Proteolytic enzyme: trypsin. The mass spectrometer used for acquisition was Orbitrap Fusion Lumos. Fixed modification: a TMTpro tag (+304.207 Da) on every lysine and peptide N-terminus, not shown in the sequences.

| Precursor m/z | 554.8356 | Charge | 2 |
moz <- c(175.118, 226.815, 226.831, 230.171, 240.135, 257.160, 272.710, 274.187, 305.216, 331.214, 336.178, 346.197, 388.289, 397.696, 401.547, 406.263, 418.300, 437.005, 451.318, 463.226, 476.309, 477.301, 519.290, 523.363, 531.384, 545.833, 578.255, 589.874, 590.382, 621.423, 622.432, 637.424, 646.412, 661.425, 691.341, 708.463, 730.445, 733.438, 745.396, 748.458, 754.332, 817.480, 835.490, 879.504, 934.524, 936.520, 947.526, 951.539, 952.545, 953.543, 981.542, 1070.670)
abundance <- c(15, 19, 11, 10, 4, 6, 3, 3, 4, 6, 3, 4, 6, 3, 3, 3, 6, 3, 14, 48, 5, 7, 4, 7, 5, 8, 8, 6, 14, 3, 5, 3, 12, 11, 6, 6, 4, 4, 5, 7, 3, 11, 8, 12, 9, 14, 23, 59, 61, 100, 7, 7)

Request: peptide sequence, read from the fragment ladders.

The neutral mass of the precursor (m/z 554.8356, 2+) is 1107.657 Da.

y series read C-terminus first; origin at water plus a proton (19.018):
y1 175.118: +156.100 = R
y2 274.187: +99.069 = V
y(n) 519.290: +245.103 = a gap that fits M + N (order open)
Intact peptide (MH+) less the final y ion: 589.37 = a gap that fits V + W, after taking off the terminal +304.21 (order open)

b ladder as read from the N-terminus, with a proton (1.007) as the base:
b1 406.263: +405.256 = T with the terminal +304.21
b2 477.301: +71.038 = A
b3 590.382: +113.081 = L/I
b4 661.425: +71.043 = A
b5 748.458: +87.033 = S
b6 835.490: +87.032 = S
What remains between the final b ion and the whole peptide (MH+, less water)? 255.16 = a gap that fits R + V (order open)

The matching peptide is TALASSVR; 1107.657 Da is its calculated mass. Note that the steps do not separate L from I.

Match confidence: 0.99
Ion assignments: 175.118 y1 | 257.160 y2-NH3 | 274.187 y2 | 305.216 cleaved tag | 406.263 b1 | 477.301 b2 | 519.290 y5 | 545.833 p-H2O++ | 590.382 b3 | 661.425 b4 | 730.445 b5-H2O | 748.458 b5 | 817.480 b6-H2O | 835.490 b6